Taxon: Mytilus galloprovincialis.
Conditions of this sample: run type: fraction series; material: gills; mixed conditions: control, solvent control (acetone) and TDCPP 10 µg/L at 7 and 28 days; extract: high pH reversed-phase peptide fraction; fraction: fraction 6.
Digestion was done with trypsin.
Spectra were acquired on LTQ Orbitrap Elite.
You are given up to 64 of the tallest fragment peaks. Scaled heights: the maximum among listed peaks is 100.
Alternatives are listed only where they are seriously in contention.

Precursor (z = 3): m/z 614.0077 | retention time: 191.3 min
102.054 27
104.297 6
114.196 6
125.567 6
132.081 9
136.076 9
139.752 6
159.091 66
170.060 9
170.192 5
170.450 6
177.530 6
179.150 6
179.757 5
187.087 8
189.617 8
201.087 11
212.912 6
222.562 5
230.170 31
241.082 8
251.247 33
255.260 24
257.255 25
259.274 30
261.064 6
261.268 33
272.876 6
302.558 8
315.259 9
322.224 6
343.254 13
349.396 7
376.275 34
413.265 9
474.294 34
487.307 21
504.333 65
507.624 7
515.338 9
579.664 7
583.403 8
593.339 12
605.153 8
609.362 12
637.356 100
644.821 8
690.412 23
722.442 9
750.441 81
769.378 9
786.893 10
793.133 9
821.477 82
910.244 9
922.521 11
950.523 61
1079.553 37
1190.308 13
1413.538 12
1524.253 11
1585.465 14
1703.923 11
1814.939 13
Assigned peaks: 102.05 -> imm(E), 136.08 -> imm(Y), 159.09 -> imm(W), 201.09 -> internal AE, 230.17 -> intact tag, 315.26 -> a1, 343.25 -> b1, 376.28 -> y1, 474.29 -> b2, 487.31 -> y2-NH3, 504.33 -> y2, 609.36 -> a3, 637.36 -> b3, 690.41 -> y3, 722.44 -> a4, 750.44 -> b4, 821.48 -> b5, 922.52 -> a6, 950.52 -> b6, 1079.55 -> b7
Best hit: (tmt)-IMYLAEEAWQK(tmt)
Confidence in the match: confident
PTMs: a TMT 6/10/11-plex tag on the N-terminus and a TMT 6/10/11-plex tag on K11
Formula: C80[13C]8H136N16[15N]2O22S
Calculated mass: 1839.0006 Da
Precursor error: +0.3 ppm
Explained intensity: 61%
Source protein: Sulfide:quinone oxidoreductase, mitochondrial (MGAL_10B058865, A0A8B6HA03)
Taxon: Mytilus galloprovincialis
Stretches of unproven order: none